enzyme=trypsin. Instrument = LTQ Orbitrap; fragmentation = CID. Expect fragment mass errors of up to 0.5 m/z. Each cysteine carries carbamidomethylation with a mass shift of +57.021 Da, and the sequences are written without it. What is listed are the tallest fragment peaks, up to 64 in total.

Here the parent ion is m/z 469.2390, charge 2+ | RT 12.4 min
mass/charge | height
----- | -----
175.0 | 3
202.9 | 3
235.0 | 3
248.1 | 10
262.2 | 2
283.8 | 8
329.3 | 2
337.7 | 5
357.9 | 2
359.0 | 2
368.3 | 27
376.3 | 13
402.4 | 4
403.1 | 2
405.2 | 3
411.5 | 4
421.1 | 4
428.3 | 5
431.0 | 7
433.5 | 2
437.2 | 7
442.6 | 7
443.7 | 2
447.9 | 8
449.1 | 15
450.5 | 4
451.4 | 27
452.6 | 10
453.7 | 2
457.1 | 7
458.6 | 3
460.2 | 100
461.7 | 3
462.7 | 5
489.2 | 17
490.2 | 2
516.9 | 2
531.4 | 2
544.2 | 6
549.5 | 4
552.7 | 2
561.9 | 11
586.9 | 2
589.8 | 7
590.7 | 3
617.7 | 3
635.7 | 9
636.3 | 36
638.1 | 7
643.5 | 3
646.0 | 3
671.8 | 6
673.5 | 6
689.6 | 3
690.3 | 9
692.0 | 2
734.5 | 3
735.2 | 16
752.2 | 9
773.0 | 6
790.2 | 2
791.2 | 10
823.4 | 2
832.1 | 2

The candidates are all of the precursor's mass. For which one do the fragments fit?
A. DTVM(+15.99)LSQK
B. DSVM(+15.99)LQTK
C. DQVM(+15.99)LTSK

DSVM(+15.99)LQTK, listed as B. Matched b and y ions stand at 2 for A, 12 for B and 4 for C.

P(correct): 99%
Peak assignments: 460.2 is precursor-H2O(2+); 636.3 is y5; 368.3 is y6(2+); 489.2 is y4; 735.2 is y6; 449.1 is b4; 376.3 is y3; 248.1 is y2; 791.2 is b7; 690.3 is b6; 431.0 is b4-H2O; 544.2 is b5-H2O; 421.1 is a4; 175.0 is a2; 202.9 is b2; 490.2 is y4 isotope